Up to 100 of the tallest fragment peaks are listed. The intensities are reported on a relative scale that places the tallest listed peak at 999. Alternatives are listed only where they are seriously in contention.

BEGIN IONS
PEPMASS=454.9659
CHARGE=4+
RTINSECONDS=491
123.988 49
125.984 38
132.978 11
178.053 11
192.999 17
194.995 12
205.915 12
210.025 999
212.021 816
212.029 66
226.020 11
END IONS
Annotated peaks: no assignments
Ranking: no confident match
Observed mass: 1815.834 Da

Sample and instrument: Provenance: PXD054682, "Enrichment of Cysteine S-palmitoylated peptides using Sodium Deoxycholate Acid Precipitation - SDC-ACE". Species in the dataset: Acyrthosiphon pisum and Mus musculus. The study introduces SDC-ACE, an enrichment method for S-palmitoylated peptides based on their co-precipitation with sodium deoxycholate under acidic conditions. It is applied to mouse brain, to six mouse tissues compared by TMTpro labelling, and to brains of diabetic db/db mice versus wild type. The sample: material: tissue membrane protein fraction (pooled TMT mix of six tissues); tmt channels: kidney, heart, brain, liver, brown adipose tissue, white adipose tissue (2 replicates each), tissue mixture; extract: SDC-ACE enriched de-palmitoylated peptides; method: TMTpro labelling, high pH RP fractionation, Orbitrap Exploris 480, HCD; fraction: high pH fraction 02. Proteins were digested with trypsin. The data were collected using HCD fragmentation.